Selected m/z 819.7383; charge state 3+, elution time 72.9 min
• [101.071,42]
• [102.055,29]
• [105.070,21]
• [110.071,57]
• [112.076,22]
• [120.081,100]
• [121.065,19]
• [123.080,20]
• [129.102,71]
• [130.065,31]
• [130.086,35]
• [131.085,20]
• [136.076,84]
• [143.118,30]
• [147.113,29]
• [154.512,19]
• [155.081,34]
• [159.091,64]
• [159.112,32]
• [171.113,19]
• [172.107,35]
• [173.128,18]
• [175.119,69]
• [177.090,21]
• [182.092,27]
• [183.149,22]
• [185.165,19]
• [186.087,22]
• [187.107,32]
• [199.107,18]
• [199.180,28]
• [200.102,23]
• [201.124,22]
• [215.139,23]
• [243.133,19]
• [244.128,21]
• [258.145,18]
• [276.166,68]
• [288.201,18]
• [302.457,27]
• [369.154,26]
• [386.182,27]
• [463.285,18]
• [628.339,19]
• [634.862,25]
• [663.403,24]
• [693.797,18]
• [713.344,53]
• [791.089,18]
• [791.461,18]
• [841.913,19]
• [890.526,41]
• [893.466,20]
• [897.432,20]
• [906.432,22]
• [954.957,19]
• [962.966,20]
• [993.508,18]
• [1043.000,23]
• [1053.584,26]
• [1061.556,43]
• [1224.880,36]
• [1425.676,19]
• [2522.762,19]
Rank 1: QAWFIENEEQEYVQTVK(+14.02)SSK
How sure: 0.85
Modified residues: methylation on K17; Theoretical neutral mass: 2456.1860 Da; Precursor error: +2.9 ppm; Matched intensity: 41%; Backbone bonds with an ion: 10 of 19; Order taken from the database: Q1-A2, F4-I5, N7-E11, T15-V16, K17-S19
Peak identities: 101.07 a1, 102.06 immonium E, 120.08 immonium F, 129.10 y1-H2O, 130.09 y1-NH3, 136.08 immonium Y, 147.11 y1, 159.09 immonium W, 172.11 a2, 182.09 b2-H2O, 200.10 b2, 369.15 b3-NH3, 386.18 b3, 463.29 y4, 663.40 y6, 791.46 y7, 841.91 y14++, 890.53 y8, 897.43 y15-H2O++, 906.43 y15++, 1053.58 y9

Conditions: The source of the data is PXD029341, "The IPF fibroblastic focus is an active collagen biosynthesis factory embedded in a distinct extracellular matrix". Sample source (organism): Homo sapiens. Sample conditions: material: lung tissue, laser capture microdissected; clinical group: non-fibrotic control. The proteins underwent trypsin digestion. MS instrument: Q Exactive HF | fragmentation: HCD.